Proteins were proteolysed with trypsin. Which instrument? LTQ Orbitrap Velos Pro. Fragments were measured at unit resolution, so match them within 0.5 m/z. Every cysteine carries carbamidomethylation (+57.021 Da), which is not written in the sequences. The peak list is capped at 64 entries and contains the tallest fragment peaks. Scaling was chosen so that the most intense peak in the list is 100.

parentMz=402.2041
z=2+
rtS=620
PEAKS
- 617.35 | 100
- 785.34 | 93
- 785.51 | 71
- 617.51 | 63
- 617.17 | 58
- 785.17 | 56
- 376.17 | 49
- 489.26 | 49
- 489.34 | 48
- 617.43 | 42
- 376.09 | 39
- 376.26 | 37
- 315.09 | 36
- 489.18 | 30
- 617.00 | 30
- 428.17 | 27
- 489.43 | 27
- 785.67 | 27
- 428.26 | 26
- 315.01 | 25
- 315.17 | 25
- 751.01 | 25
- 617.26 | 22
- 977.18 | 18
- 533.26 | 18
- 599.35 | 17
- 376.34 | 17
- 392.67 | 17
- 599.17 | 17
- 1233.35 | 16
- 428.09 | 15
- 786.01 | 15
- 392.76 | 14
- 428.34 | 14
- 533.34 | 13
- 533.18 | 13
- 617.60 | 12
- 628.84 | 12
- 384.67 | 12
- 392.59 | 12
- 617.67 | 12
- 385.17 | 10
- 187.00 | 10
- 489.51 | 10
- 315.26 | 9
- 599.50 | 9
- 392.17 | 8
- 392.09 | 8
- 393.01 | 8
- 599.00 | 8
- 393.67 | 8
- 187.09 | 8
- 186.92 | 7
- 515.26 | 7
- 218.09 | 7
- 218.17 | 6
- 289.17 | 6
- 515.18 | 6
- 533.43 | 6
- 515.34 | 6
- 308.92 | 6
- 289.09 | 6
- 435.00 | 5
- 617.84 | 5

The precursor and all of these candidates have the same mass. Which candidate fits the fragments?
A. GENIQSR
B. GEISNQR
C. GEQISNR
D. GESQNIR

Option C.

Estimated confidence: 98%
Peak annotations: 187.00 is b2; 289.17 is y2; 315.09 is b3; 376.17 is y3; 428.17 is b4; 489.26 is y4; 515.26 is b5; 599.35 is y5-18; 617.35 is y5